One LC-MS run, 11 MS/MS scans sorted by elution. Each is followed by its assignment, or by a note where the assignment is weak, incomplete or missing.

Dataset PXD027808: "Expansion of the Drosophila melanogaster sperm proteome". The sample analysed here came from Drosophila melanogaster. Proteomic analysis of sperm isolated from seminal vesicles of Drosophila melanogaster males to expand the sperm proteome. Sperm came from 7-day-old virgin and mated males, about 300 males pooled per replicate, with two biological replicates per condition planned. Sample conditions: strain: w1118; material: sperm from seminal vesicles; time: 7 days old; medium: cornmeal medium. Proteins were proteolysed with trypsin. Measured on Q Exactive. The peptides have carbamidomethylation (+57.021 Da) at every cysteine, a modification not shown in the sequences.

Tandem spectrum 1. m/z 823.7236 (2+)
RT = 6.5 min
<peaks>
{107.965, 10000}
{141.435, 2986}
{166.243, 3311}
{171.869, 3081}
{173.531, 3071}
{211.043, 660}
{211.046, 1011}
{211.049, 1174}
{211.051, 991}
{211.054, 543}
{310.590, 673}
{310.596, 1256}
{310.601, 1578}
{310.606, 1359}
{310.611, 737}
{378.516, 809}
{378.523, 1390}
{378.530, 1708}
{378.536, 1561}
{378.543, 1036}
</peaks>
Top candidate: no peptide assigned

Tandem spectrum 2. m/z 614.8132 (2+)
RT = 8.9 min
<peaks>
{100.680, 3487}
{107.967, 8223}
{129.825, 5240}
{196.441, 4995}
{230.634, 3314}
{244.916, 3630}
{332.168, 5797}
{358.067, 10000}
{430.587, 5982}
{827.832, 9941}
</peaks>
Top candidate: none found

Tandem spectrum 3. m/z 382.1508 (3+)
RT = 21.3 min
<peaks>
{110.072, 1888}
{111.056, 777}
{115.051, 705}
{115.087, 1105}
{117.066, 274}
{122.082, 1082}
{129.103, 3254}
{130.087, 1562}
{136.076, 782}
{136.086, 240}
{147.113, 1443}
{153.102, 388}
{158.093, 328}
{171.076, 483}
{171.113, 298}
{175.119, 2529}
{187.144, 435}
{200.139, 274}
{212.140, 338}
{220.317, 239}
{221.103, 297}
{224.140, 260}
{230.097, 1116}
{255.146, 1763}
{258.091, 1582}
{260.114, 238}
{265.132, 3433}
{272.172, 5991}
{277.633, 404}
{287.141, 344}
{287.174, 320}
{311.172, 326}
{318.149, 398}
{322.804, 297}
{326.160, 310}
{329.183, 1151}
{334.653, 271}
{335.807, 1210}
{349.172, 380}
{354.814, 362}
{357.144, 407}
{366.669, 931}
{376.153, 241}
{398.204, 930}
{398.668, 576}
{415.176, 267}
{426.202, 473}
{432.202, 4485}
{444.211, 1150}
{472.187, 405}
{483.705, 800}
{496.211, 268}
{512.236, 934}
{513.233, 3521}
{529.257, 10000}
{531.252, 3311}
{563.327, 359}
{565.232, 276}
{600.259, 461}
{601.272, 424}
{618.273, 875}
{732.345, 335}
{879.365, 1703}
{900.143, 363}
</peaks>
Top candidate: GGSM[Oxidation]HM[Oxidation]YSDK (confidence 85%)
Mass error: -1.7 ppm
Backbone bonds with an ion: 6 of 9
Taxon: Drosophila melanogaster
Order not fixed by the main ion series: H5-M6, S8-D9
Ions assigned:
<peaks>
{110.072, 1888} imm(H)
{111.056, 777} ?
{115.051, 705} b2
{115.087, 1105} ?
{117.066, 274} ?
{122.082, 1082} ?
{129.103, 3254} y1-H2O
{130.087, 1562} y1-NH3
{136.076, 782} imm(Y)
{136.086, 240} ?
{147.113, 1443} y1
{153.102, 388} ?
{158.093, 328} ?
{171.076, 483} ?
{171.113, 298} ?
{175.119, 2529} ?
{187.144, 435} ?
{200.139, 274} ?
{212.140, 338} ?
{220.317, 239} ?
{221.103, 297} ?
{224.140, 260} ?
{230.097, 1116} ?
{255.146, 1763} ?
{258.091, 1582} ?
{260.114, 238} ?
{265.132, 3433} ?
{272.172, 5991} ?
{277.633, 404} ?
{287.141, 344} ?
{287.174, 320} ?
{311.172, 326} ?
{318.149, 398} ?
{322.804, 297} ?
{326.160, 310} ?
{329.183, 1151} ?
{334.653, 271} ?
{335.807, 1210} ?
{349.172, 380} y3
{354.814, 362} ?
{357.144, 407} ?
{366.669, 931} y6-CH4SO 2+
{376.153, 241} prec-H2O 3+
{398.204, 930} ?
{398.668, 576} y6 2+
{415.176, 267} ?
{426.202, 473} ?
{432.202, 4485} ?
{444.211, 1150} ?
{472.187, 405} y7 2+
{483.705, 800} ?
{496.211, 268} ?
{512.236, 934} y4
{513.233, 3521} ?
{529.257, 10000} ?
{531.252, 3311} ?
{563.327, 359} ?
{565.232, 276} ?
{600.259, 461} ?
{601.272, 424} ?
{618.273, 875} ?
{732.345, 335} ?
{879.365, 1703} y7-CH4SO
{900.143, 363} ?
</peaks>
Apparently also in the isolation window: KAEDSSPCPR (3+, m/z 382.84): y1 175.12, b2 200.14, y2 272.17, b3 329.18, y3 432.20, b4 444.21, y4 529.26, b6 618.27

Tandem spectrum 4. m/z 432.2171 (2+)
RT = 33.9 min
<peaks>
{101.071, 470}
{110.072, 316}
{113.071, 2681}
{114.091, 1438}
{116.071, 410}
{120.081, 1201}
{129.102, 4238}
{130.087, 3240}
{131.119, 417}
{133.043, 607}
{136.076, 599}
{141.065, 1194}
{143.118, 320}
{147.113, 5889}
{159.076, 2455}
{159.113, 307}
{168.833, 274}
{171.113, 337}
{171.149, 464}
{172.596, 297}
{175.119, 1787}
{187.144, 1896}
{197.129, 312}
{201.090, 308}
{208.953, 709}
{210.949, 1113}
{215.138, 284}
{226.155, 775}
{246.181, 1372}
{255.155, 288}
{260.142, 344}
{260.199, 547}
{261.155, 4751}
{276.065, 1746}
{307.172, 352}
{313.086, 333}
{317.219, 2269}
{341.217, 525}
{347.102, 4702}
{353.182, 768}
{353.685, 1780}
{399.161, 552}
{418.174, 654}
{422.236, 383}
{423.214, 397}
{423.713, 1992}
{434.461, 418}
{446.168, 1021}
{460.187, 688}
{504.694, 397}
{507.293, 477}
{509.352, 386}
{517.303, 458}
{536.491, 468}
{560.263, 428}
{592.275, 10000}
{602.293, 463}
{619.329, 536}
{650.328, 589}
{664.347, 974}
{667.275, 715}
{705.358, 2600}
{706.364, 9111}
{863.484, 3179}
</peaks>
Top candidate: GTICDAVK (confidence 80%)
Ions assigned:
<peaks>
{101.071, 470} ?
{110.072, 316} ?
{113.071, 2681} ?
{114.091, 1438} ?
{116.071, 410} ?
{120.081, 1201} ?
{129.102, 4238} y1-H2O
{130.087, 3240} y1-NH3
{131.119, 417} ?
{133.043, 607} imm(C(cam))
{136.076, 599} ?
{141.065, 1194} b2-H2O
{143.118, 320} ?
{147.113, 5889} y1
{159.076, 2455} b2
{159.113, 307} ?
{168.833, 274} ?
{171.113, 337} ?
{171.149, 464} ?
{172.596, 297} ?
{175.119, 1787} ?
{187.144, 1896} ?
{197.129, 312} ?
{201.090, 308} ?
{208.953, 709} ?
{210.949, 1113} ?
{215.138, 284} ?
{226.155, 775} ?
{246.181, 1372} y2
{255.155, 288} ?
{260.142, 344} ?
{260.199, 547} ?
{261.155, 4751} ?
{276.065, 1746} ?
{307.172, 352} ?
{313.086, 333} ?
{317.219, 2269} y3
{341.217, 525} ?
{347.102, 4702} CDA internal
{353.182, 768} y6 2+
{353.685, 1780} ?
{399.161, 552} ?
{418.174, 654} ?
{422.236, 383} ?
{423.214, 397} prec-H2O 2+
{423.713, 1992} ?
{434.461, 418} ?
{446.168, 1021} CDAV internal
{460.187, 688} ICDA internal
{504.694, 397} ?
{507.293, 477} ?
{509.352, 386} ?
{517.303, 458} ?
{536.491, 468} ?
{560.263, 428} ?
{592.275, 10000} y5
{602.293, 463} ?
{619.329, 536} ?
{650.328, 589} ?
{664.347, 974} ?
{667.275, 715} ?
{705.358, 2600} y6
{706.364, 9111} ?
{863.484, 3179} ?
</peaks>

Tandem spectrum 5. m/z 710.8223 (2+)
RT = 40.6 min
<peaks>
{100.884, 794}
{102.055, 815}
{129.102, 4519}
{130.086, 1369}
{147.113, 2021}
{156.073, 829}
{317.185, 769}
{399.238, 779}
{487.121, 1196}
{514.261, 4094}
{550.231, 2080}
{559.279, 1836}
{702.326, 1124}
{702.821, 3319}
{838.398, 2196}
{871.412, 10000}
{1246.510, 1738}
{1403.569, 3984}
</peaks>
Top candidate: RLEDEIDNCEK (confidence 90%)
Mass error: +0.0 ppm
Backbone bonds with an ion: 4 of 10
Taxon: Drosophila melanogaster
Order not fixed by the main ion series: R1-E3, E5-D7, N8-E10
Ions assigned:
<peaks>
{100.884, 794} ?
{102.055, 815} imm(E)
{129.102, 4519} y1-H2O
{130.086, 1369} y1-NH3
{147.113, 2021} y1
{156.073, 829} ?
{317.185, 769} ?
{399.238, 779} b3
{487.121, 1196} ?
{514.261, 4094} b4
{550.231, 2080} y4
{559.279, 1836} ?
{702.326, 1124} ?
{702.821, 3319} ?
{838.398, 2196} ?
{871.412, 10000} b7
{1246.510, 1738} y10-H2O
{1403.569, 3984} ?
</peaks>

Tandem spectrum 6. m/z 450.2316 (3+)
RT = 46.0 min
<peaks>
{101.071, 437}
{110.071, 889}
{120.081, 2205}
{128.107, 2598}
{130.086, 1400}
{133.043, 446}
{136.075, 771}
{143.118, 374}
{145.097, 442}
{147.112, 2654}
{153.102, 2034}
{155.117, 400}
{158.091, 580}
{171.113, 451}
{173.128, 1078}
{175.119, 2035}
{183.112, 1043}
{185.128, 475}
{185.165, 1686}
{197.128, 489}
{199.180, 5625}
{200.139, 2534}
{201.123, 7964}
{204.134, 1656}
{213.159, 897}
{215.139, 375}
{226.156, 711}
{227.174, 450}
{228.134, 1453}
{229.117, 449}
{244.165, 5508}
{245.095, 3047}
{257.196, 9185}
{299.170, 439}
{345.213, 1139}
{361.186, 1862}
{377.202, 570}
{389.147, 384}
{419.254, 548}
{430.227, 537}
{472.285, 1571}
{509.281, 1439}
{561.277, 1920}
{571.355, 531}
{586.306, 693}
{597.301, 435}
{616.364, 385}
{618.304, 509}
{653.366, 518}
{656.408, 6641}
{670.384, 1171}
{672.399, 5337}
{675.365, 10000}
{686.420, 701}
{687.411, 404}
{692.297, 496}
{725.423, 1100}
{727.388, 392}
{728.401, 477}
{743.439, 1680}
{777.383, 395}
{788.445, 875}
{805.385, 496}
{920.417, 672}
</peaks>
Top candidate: unassigned

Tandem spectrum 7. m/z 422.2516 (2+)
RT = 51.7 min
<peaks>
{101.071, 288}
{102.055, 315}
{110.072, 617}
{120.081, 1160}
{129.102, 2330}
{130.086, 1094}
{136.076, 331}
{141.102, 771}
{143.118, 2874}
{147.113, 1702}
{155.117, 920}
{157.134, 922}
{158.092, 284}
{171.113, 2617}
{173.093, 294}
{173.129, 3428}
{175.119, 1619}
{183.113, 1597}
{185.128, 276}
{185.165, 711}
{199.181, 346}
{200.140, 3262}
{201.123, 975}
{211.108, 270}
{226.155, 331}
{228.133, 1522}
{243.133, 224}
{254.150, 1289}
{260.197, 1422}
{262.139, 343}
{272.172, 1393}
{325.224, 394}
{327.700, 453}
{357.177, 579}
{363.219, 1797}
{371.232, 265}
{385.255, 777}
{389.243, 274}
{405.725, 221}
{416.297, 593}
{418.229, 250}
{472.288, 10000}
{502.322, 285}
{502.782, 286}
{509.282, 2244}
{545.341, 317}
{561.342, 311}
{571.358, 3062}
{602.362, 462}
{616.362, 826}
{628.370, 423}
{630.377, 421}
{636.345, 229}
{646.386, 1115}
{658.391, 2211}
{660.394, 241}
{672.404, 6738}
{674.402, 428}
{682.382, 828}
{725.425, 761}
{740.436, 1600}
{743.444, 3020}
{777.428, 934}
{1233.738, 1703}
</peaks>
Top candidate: NLNLELK (confidence 90%)
Mass error: +2.9 ppm
Backbone bonds with an ion: 5 of 6
Taxon: Drosophila melanogaster
Order not fixed by the main ion series: N1-L2
Ions assigned:
<peaks>
{101.071, 288} ?
{102.055, 315} imm(E)
{110.072, 617} ?
{120.081, 1160} ?
{129.102, 2330} y1-H2O
{130.086, 1094} y1-NH3
{136.076, 331} ?
{141.102, 771} ?
{143.118, 2874} ?
{147.113, 1702} y1
{155.117, 920} ?
{157.134, 922} ?
{158.092, 284} ?
{171.113, 2617} ?
{173.093, 294} ?
{173.129, 3428} ?
{175.119, 1619} ?
{183.113, 1597} ?
{185.128, 276} ?
{185.165, 711} ?
{199.181, 346} ?
{200.140, 3262} a2
{201.123, 975} ?
{211.108, 270} b2-NH3
{226.155, 331} ?
{228.133, 1522} b2
{243.133, 224} ?
{254.150, 1289} ?
{260.197, 1422} y2
{262.139, 343} ?
{272.172, 1393} ?
{325.224, 394} ?
{327.700, 453} ?
{357.177, 579} ?
{363.219, 1797} ?
{371.232, 265} y3-H2O
{385.255, 777} ?
{389.243, 274} y3
{405.725, 221} ?
{416.297, 593} ?
{418.229, 250} ?
{472.288, 10000} ?
{502.322, 285} y4
{502.782, 286} ?
{509.282, 2244} ?
{545.341, 317} ?
{561.342, 311} ?
{571.358, 3062} ?
{602.362, 462} ?
{616.362, 826} y5
{628.370, 423} ?
{630.377, 421} ?
{636.345, 229} ?
{646.386, 1115} ?
{658.391, 2211} ?
{660.394, 241} ?
{672.404, 6738} ?
{674.402, 428} ?
{682.382, 828} ?
{725.425, 761} ?
{740.436, 1600} ?
{743.444, 3020} ?
{777.428, 934} ?
{1233.738, 1703} ?
</peaks>
Apparently also in the isolation window: VATVSLPR (2+, m/z 421.76): b2 171.11, y1 175.12, y2 272.17, y3 385.26, y4 472.29, y5 571.36, y6 672.40, y7 743.44

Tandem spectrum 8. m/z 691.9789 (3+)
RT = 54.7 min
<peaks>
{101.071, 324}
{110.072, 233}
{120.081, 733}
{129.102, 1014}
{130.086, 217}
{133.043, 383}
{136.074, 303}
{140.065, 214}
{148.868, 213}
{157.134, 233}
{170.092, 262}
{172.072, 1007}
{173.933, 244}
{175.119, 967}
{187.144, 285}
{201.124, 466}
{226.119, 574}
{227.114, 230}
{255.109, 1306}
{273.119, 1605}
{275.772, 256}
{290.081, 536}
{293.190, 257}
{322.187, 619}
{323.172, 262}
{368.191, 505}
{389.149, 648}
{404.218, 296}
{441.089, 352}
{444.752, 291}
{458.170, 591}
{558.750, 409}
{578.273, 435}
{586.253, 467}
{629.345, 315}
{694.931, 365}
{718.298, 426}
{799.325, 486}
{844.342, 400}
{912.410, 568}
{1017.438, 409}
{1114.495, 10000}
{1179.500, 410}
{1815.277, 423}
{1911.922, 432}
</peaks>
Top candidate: GNTLCEVSVPGATAMCNHR (confidence 90%)
Mass error: -2.0 ppm
Backbone bonds with an ion: 6 of 18
Order not fixed by the main ion series: G1-N2, L4-V9, G11-M15, C16-H18
Ions assigned:
<peaks>
{101.071, 324} ?
{110.072, 233} imm(H)
{120.081, 733} ?
{129.102, 1014} ?
{130.086, 217} ?
{133.043, 383} imm(C(cam))
{136.074, 303} ?
{140.065, 214} ?
{148.868, 213} ?
{157.134, 233} ?
{170.092, 262} ?
{172.072, 1007} b2
{173.933, 244} ?
{175.119, 967} y1
{187.144, 285} ?
{201.124, 466} ?
{226.119, 574} PGA internal
{227.114, 230} ?
{255.109, 1306} b3-H2O
{273.119, 1605} b3
{275.772, 256} ?
{290.081, 536} CE internal
{293.190, 257} ?
{322.187, 619} ?
{323.172, 262} ?
{368.191, 505} b4-H2O
{389.149, 648} CEV internal
{404.218, 296} ?
{441.089, 352} ?
{444.752, 291} ?
{458.170, 591} ?
{558.750, 409} ?
{578.273, 435} ?
{586.253, 467} y4
{629.345, 315} ?
{694.931, 365} ?
{718.298, 426} ?
{799.325, 486} ?
{844.342, 400} ?
{912.410, 568} ?
{1017.438, 409} y9
{1114.495, 10000} y10
{1179.500, 410} ?
{1815.277, 423} ?
{1911.922, 432} ?
</peaks>

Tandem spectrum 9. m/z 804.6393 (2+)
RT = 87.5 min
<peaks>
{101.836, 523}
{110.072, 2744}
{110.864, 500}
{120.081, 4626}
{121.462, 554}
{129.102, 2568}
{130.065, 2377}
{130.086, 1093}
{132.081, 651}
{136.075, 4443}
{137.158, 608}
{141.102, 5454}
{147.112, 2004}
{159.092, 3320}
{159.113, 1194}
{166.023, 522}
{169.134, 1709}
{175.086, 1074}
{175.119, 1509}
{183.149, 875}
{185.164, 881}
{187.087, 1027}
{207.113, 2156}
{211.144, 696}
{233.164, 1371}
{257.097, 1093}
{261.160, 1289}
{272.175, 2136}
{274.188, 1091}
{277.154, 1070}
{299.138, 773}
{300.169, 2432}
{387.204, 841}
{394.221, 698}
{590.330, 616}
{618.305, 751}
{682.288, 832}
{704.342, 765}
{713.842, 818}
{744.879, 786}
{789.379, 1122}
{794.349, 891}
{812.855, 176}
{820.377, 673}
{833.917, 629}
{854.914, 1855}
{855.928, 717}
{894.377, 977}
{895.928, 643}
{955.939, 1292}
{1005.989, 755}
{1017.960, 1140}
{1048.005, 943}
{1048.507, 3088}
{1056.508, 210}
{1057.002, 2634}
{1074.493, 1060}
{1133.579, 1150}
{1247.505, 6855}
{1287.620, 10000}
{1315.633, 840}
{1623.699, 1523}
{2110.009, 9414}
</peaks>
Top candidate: no confident match

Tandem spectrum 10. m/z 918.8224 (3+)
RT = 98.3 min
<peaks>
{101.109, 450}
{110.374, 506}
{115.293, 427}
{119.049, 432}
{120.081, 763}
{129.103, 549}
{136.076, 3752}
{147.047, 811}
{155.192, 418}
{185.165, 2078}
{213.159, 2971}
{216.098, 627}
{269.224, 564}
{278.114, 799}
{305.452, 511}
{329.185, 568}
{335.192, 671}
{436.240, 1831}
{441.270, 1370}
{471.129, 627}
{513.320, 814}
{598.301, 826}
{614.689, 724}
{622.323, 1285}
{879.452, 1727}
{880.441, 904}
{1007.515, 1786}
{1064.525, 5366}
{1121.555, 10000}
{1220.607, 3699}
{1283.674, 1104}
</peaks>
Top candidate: no peptide assigned

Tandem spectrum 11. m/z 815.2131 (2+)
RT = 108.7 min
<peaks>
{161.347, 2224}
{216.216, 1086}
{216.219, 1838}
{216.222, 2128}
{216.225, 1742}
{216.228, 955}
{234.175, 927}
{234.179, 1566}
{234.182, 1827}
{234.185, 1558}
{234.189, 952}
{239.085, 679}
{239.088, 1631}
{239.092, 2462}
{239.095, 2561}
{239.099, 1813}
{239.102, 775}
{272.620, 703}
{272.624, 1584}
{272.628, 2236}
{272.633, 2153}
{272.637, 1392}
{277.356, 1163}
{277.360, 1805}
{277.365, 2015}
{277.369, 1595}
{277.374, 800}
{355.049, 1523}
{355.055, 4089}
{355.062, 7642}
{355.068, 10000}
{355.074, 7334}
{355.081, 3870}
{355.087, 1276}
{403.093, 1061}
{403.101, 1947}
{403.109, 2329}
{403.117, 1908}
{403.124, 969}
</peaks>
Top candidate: unassigned